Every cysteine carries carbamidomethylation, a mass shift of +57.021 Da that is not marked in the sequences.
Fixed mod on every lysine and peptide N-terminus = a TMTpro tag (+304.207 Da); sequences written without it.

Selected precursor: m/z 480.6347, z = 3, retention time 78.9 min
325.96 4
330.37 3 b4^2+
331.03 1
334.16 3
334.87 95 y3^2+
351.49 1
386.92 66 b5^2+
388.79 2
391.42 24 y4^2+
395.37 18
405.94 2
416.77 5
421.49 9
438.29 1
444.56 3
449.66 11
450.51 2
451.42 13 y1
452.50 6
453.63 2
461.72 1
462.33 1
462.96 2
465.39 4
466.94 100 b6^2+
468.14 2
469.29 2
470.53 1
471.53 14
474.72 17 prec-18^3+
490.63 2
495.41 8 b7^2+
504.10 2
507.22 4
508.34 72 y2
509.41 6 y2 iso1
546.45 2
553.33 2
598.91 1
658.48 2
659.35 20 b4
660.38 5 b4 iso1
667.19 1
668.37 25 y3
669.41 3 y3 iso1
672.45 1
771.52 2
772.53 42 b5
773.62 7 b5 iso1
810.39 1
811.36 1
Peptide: ALGLLCGK
P(correct): 0.99
Modifications: only the fixed ones
Formula: C52[13C]14H116N12[15N]4O16S
Theoretical neutral mass: 1438.8827 Da
Precursor error: -0.3 ppm
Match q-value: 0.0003
Protein match: NPC intracellular cholesterol transporter 1 (NPC1, O15118)
Location: 172-179
Taxon: Homo sapiens
Measured neutral mass: 1438.882 Da

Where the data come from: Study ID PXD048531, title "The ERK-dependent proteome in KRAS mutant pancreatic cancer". Sample source (organism): Homo sapiens. The study maps ERK-dependent protein and phosphosite changes in KRAS mutant pancreatic cancer cell lines treated with the selective ERK1/2 inhibitor SCH772984 or DMSO for 1 and 24 h. Each cell line forms one TMTpro 16-plex set (quadruplicates per condition and time), fractionated by high-pH reversed phase and analysed for global proteome and Fe-NTA/TiO2-enriched phosphoproteome. Sample conditions: material: cultured cells; health: pancreatic ductal adenocarcinoma (KRAS mutant); extract: total peptides (global proteome); multiplexed conditions: SCH772984 1 uM vs vehicle (DMSO), 1 h and 24 h; fraction: 8. Digestion enzyme: trypsin. Fragmentation by CID; spectra measured on Orbitrap Fusion Lumos. Fragments were measured at unit resolution, so match them within 0.5 m/z.